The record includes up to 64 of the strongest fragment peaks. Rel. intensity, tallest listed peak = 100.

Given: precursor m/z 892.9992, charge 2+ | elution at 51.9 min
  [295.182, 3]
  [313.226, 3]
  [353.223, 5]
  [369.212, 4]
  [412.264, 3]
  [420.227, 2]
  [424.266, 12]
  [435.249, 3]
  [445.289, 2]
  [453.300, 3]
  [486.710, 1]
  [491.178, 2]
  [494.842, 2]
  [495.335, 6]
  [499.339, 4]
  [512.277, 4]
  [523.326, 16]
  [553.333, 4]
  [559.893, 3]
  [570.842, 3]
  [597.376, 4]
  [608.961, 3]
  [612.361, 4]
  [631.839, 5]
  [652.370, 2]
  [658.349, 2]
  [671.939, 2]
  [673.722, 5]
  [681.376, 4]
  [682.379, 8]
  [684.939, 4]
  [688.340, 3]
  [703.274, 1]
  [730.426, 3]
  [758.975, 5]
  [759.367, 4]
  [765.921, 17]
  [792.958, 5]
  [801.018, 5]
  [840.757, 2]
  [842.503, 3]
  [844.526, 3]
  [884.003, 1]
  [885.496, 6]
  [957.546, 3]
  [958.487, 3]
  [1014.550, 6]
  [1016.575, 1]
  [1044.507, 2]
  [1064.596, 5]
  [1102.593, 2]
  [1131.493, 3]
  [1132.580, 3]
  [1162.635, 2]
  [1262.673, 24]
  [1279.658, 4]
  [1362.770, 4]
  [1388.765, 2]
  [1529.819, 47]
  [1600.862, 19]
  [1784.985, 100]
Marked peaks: {"499.339": "y4", "842.503": "y7", "957.546": "y8", "1014.550": "y9", "1262.673": "y11", "631.839": "y11^2", "681.376": "y12^2", "1529.819": "y14", "1600.862": "y15", "353.223": "b4", "523.326": "b6", "884.003": "p-H2O^2", "1784.985": "p", "369.212": "int PAVT"}
Ranking:
1. LAAPAVTFGDITEVPKR	99%
Modifications: none
Chemical formula: C81H133N21O24
Calculated mass: 1783.9832 Da
Error: +0.3 ppm
Share of listed intensity explained: 57%
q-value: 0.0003

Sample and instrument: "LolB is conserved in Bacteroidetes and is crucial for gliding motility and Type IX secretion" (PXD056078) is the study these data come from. The sample analysed here came from Flavobacterium johnsoniae. The digest was prepared with trypsin. Note that the instrument was timsTOF Pro.